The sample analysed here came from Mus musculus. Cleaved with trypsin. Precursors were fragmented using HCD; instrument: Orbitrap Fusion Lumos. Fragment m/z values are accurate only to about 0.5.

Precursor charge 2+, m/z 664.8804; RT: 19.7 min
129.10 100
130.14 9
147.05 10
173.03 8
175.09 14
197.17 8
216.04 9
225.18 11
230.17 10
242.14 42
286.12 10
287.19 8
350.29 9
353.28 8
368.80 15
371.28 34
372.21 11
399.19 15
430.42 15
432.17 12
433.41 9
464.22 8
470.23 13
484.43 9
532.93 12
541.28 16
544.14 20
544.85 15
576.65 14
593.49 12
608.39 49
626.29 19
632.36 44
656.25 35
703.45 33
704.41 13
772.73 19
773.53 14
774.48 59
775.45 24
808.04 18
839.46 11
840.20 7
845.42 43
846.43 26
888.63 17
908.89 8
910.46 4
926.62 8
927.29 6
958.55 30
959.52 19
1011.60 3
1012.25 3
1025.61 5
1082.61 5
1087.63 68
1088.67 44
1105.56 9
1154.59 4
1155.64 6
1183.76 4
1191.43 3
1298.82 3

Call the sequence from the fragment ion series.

Taking the precursor at m/z 664.8804 with its charge of 2+, we get a neutral mass of 1327.746 Da.

y series | from C-terminus | start H2O + H+ (19.018):
y1 175.09: +156.07 = R
y3 432.17: +257.08 = perhaps A + W, or E + K/Q, or R + T (order unknown)
y5 632.36: +200.19 = perhaps A + E, or C + P, or L/I + S, or T + V (order unknown)
y6 703.45: +71.09 = A
y7 774.48: +71.03 = A
y8 845.42: +70.94 = A
y9 958.55: +113.13 = L/I
y10 1087.63: +129.08 = E
Gap between the last y ion and the whole peptide (MH+): 241.12 = perhaps K/Q + L/I (order unknown)

b series, N-terminal end first, starting from the mass of a proton (1.007):
b2 242.14: +241.13 = perhaps K/Q + L/I (order unknown)
b3 371.28: +129.14 = E
b4 484.43: +113.15 = L/I
b6 626.29: +141.86 = possibly A + A
b(n) 1025.61: +399.32 = an unassigned stretch
b(n) 1154.59: +128.98 = E
Delta mass, final b ion to full peptide (MH+ minus water): 156.15 = R

Given the precursor mass, the b ion at 1025.61 and the y ion at 432.17 break bonds that are 128.02 apart: K/Q

Sequence with mass gaps: [gap 241.13]ELAAA[gap 200.19](K/Q)ER. L stands for leucine or isoleucine, which have the same mass.

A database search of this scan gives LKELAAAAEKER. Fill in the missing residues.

Gap 241.13 -> LK (241.179)
Gap 200.19 -> AE (200.080)
Total: 1327.746 Da calculated, 1327.746 Da from the precursor.

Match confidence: firm
Fragment assignments: 1087.63: y10, 774.48: y7, 608.39: y11++ or b6-H2O, 632.36: y5, 1088.67: y10 13C, 845.42: y8, 242.14: b2, 656.25: precursor-H2O++, 371.28: b3, 703.45: y6, 958.55: y9, 846.43: y8 13C, 775.45: y7 13C, 959.52: y9 13C, 626.29: b6, 175.09: y1, 704.41: y6 13C, 432.17: y3, 372.21: b3 13C, 225.18: b2-NH3, 286.12: y2-H2O, 484.43: b4, 353.28: b3-H2O, 1025.61: b10, 1154.59: b11